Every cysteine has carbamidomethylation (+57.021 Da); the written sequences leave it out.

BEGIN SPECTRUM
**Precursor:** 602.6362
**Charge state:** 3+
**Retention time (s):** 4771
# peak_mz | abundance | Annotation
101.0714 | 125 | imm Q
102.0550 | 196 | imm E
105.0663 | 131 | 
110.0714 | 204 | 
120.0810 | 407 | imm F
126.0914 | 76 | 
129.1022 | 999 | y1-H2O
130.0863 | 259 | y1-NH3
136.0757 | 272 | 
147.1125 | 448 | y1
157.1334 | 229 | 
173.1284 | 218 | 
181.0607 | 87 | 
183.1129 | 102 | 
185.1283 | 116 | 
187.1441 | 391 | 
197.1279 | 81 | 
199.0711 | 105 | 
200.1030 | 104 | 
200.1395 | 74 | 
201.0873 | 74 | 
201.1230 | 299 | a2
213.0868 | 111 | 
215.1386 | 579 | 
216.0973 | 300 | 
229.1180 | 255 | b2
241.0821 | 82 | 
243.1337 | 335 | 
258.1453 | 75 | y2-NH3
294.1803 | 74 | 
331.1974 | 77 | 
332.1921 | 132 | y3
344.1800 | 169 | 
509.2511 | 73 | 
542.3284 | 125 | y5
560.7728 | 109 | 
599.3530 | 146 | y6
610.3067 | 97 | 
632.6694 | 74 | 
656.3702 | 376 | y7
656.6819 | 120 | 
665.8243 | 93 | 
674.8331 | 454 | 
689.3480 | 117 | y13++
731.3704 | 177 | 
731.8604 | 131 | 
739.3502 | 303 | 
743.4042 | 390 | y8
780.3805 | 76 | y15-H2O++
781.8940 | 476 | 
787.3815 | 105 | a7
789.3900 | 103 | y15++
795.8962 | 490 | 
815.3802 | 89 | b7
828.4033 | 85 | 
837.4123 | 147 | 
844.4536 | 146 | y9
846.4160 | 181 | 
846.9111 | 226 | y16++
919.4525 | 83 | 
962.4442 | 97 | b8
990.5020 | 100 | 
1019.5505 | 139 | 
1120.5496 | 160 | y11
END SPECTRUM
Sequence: LN[Deamidated]EAKEEFTSGGPLGQK
Match confidence: near certain, 98%
Chemical formula: C78H124N20O29; Calculated monoisotopic mass: 1804.8843 Da; Matched intensity: 42%; Bonds covered: 12 of 16; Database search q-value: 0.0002; Organism: Homo sapiens

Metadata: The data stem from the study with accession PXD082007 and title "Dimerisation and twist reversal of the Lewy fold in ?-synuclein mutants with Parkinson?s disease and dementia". Species sampled: Homo sapiens. Recorded for this sample: material: brain; extract: sarkosyl-insoluble fraction; clinical group: Parkinson's disease; method: label-free LC-MS/MS, Q Exactive Plus. Proteolysis: trypsin. Fragmented using HCD.